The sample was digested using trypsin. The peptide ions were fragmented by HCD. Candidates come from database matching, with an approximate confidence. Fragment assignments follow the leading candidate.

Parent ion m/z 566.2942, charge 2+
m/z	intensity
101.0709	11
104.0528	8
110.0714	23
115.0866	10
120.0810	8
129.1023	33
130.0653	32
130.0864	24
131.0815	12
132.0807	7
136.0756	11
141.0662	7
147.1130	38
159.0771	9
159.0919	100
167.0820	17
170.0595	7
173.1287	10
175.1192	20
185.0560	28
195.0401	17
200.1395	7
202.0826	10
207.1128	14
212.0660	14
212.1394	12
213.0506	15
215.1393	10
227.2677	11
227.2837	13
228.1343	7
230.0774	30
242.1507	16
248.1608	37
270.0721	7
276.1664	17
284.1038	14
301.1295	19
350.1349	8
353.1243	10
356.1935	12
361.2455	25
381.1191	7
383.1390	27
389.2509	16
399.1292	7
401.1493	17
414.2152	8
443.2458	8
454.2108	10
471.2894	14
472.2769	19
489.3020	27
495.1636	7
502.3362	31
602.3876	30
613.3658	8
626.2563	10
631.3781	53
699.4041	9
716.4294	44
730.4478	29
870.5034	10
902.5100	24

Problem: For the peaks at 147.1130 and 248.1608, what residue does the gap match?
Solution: The peaks are 101.0478 apart, matching threonine (T) with residue mass 101.0477.

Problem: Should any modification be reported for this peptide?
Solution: No.

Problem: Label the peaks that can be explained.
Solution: 159.0919 = imm. W; 716.4294 = y6; 147.1130 = y1; 248.1608 = y2; 129.1023 = y1-H2O; 230.0774 = b2; 602.3876 = y5; 489.3020 = y4; 361.2455 = y3; 130.0864 = y1-NH3; 902.5100 = y7; 472.2769 = y4-NH3; 301.1295 = int NW; 242.1507 = int IQ; 213.0506 = b2-NH3; 471.2894 = y4-H2O; 212.0660 = b2-H2O; 356.1935 = int NIQ; 101.0709 = imm. Q; 215.1393 = int LT; 626.2563 = b5-NH3; 202.0826 = a2; 699.4041 = y6-NH3; 443.2458 = y7-NH3^2; 414.2152 = int WNI; 228.1343 = int NI; 200.1395 = int NI-CO; 399.1292 = b3-NH3

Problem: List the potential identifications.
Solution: DNWNIQLTK, 99%